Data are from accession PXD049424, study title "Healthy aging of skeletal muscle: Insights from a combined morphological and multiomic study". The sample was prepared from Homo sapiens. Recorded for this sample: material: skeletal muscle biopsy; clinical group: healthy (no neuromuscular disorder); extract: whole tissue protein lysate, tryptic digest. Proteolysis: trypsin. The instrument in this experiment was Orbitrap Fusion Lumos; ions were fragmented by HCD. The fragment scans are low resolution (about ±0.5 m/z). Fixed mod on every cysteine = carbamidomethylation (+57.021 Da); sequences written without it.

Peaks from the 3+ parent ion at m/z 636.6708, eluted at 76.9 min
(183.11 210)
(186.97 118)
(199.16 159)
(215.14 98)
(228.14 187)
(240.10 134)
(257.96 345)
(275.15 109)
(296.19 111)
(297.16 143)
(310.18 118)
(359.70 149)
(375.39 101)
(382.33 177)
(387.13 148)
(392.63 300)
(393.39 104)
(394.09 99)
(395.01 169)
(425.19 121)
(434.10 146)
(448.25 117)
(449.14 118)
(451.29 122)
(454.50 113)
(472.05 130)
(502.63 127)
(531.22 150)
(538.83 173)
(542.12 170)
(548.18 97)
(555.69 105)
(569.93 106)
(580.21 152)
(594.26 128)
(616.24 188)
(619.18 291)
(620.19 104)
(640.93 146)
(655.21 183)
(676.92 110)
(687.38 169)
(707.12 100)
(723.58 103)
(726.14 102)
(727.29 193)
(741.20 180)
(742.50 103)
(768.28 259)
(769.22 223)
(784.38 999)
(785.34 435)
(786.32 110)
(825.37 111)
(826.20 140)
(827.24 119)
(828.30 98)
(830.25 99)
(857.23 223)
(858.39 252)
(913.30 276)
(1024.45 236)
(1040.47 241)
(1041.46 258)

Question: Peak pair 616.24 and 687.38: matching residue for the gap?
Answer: Here the gap is 71.14, a match for alanine (A) with its residue mass of 71.04.

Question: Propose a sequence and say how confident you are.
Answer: CYAFLLVQEPAQIVEK
How sure: near certain, 99%

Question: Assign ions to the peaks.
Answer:
y5+: 616.24
y6+: 687.38
y7+: 784.38
y7++: 392.63
y9+: 1041.46
b3+: 395.01
b4+: 542.12
b5+: 655.21
b6+: 768.28
y2-H2O+: 257.96
y7+ 13C: 785.34

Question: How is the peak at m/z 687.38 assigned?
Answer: The ion y6+ accounts for m/z 687.38: the last 6 residues (AQIVEK), charge 1+.

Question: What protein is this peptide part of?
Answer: Titin (TTN, Q8WZ42), residues 6058 to 6073.

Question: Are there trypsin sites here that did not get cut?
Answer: Missed sites: 0.

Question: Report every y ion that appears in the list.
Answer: y5, y6, y7 and y9.